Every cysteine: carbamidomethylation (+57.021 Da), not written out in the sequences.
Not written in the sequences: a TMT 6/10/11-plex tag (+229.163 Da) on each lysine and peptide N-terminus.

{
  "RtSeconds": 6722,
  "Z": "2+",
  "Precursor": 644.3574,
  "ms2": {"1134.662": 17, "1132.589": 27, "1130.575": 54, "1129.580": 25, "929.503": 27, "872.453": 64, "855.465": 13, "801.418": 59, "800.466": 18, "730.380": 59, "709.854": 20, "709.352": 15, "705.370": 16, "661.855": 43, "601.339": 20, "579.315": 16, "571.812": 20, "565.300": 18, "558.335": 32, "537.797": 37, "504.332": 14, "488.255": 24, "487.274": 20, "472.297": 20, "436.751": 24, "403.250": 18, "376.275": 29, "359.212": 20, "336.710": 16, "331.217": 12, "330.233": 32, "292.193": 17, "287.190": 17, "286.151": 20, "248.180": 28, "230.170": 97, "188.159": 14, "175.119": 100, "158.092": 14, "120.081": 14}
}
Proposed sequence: EELEAALQR
P(correct): 99%
Modified residues: only the fixed ones
Precursor error: -2.4 ppm
Explained intensity: 49%
Protein match: Keratin, type II cytoskeletal 7 (KRT7, P08729)
Location: 355-363
Species: Homo sapiens
Neutral mass: 1286.700 Da
Assignments:
158.092: y1-NH3
175.119: y1
230.170: whole tag
286.151: y2-NH3
331.217: a1
359.212: b1
488.255: b2
558.335: y5
601.339: b3
730.380: b4
800.466: y7
801.418: b5
872.453: b6
929.503: y8

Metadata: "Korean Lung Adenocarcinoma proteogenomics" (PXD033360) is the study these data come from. Sample: Homo sapiens. Sample conditions: material: lung tissue; clinical group: never-smoker lung adenocarcinoma without EGFR or ALK alteration; extract: tryptic peptides, high-pH reversed-phase fraction, global proteome; fraction: 12. Digestion: trypsin. Spectra were acquired by HCD fragmentation; the instrument was Q Exactive.